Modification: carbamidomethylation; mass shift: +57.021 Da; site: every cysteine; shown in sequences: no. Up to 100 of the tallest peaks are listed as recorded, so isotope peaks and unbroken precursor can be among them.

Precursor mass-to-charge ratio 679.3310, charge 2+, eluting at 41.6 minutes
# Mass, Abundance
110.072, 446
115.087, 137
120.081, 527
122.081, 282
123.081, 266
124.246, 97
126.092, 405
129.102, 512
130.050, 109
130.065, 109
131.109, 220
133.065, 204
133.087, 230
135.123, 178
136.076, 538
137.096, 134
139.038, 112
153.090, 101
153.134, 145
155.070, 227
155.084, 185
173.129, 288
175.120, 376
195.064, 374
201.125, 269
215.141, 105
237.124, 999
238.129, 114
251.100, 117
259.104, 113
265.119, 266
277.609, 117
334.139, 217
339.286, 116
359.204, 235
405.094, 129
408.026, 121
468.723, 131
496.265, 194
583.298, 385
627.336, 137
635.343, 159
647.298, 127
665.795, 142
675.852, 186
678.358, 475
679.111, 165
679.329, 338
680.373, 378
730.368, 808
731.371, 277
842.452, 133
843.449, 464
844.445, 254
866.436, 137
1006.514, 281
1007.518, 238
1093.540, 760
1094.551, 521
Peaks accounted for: 237.12: a2+; 730.37: y6+; 1093.54: y9+; 136.08: immonium Y; 120.08: immonium F; 1094.55: y9+ isotope; 843.45: y7+; 110.07: immonium H; 583.30: y5+; 175.12: y1+; 679.33: precursor++; 1006.51: y8+; 731.37: y6+ isotope; 265.12: b2+; 1007.52: y8+ isotope; 359.20: y3+; 334.14: b3-H2O+; 496.27: y4+; 238.13: a2+ isotope
Call: TYSYLFSHPSR
P(correct): 0.99
Modifications: none
Elemental formula: C63H88N16O18
Precursor error: +0.9 ppm
Bonds covered: 8 of 10
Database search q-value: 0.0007
Precursor neutral mass: 1356.647 Da
Residues whose order the peaks leave open: T1-Y2, P9-S10

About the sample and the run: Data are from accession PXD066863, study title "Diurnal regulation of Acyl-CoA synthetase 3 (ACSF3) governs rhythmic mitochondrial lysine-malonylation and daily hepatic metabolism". Origin (species): Mus musculus. The study asks how the mitochondrial enzyme ACSF3 drives daily rhythms of protein lysine malonylation and hepatic metabolism. Livers from control shRNA and Acsf3 knockdown mice were collected around the clock, spiked with a common heavy SILAC liver reference, and malonylated peptides were enriched and quantified. Experimental condition: material: liver; genotype: Acsf3 knockdown (sh-Acsf3); time: 21 hour; extract: anti-malonyl-lysine antibody enrichment; spike-in: heavy SILAC liver reference mix. The peptides result from digestion with trypsin. The instrument in this experiment was Orbitrap Exploris 480; ions were fragmented by HCD.